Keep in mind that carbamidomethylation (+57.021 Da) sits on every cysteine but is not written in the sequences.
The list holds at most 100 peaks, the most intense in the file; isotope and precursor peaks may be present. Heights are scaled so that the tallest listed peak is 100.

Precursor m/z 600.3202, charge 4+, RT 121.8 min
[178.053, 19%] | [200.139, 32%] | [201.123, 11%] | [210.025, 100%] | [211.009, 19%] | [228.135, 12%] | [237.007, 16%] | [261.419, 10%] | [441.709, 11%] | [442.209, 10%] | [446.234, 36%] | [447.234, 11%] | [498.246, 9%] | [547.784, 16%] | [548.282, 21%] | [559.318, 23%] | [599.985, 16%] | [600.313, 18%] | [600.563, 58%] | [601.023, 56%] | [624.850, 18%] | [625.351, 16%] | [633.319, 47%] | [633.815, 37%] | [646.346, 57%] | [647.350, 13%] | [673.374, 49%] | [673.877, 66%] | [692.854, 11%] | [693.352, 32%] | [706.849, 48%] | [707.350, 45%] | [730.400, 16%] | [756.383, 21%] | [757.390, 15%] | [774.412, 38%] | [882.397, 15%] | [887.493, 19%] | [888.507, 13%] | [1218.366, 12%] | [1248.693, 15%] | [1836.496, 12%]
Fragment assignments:
y4: 446.234
y5: 559.318
y6: 646.346
y7: 774.412
y8: 887.493
b2: 201.123
b8: 882.397
b8++: 441.709
b9++: 498.246
b10++: 547.784
b12++: 633.319
b13++: 706.849
b14++: 756.383
p++++: 600.313
b8++ isotope: 442.209
y4 isotope: 447.234
b10++ isotope: 548.282
b12++ isotope: 633.815
y6 isotope: 647.350
b13++ isotope: 707.350
Likeliest peptide: SIGERSDHLVGNFVLQSLSPSR (confident, 99%)
Calculated monoisotopic mass: 2397.2401 Da; Mass error: +4.8 ppm; Backbone bonds with an ion: 11 of 21; Observed mass: 2397.252 Da

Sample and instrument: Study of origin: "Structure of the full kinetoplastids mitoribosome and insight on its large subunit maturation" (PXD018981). The study's record names Leishmania tarentolae and Trypanosoma cruzi cruzi. Proteins were cut into peptides with trypsin. Acquired on Q Exactive.